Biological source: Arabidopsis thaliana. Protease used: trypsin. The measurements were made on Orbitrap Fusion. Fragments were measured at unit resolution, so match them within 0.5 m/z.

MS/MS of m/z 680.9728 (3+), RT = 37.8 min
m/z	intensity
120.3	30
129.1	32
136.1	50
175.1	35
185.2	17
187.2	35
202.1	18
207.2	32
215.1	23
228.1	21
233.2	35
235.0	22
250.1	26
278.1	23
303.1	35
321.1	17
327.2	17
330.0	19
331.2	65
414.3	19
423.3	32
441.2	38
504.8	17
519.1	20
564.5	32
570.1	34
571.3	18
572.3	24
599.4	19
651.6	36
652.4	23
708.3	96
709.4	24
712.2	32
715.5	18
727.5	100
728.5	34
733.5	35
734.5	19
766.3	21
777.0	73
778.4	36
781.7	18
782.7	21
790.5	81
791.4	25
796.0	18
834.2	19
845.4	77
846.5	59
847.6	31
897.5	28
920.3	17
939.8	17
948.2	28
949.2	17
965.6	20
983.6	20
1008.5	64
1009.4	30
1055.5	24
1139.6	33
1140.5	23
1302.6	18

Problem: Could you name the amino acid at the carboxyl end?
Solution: Arginine, symbol R.

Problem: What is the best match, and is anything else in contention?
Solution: GGSFINYYMYHGGTNFGR
Assignment confidence: 0.99

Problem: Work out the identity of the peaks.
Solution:
175.1,y1
708.3,y7
845.4,y8
423.3,y8++
1008.5,y9
504.8,y9++
1139.6,y10
570.1,y10++
1302.6,y11
651.6,y11++
733.5,y12++
790.5,y13++
920.3,y15++
202.1,b3
215.1,y2-NH3
983.6,y17-H2O++
715.5,b13-H2O++
321.1,a4
766.3,b14-NH3++ or b14-H2O++
136.1,imm(Y)
709.4,y7 iso1
1009.4,y9 iso1
1140.5,y10 iso1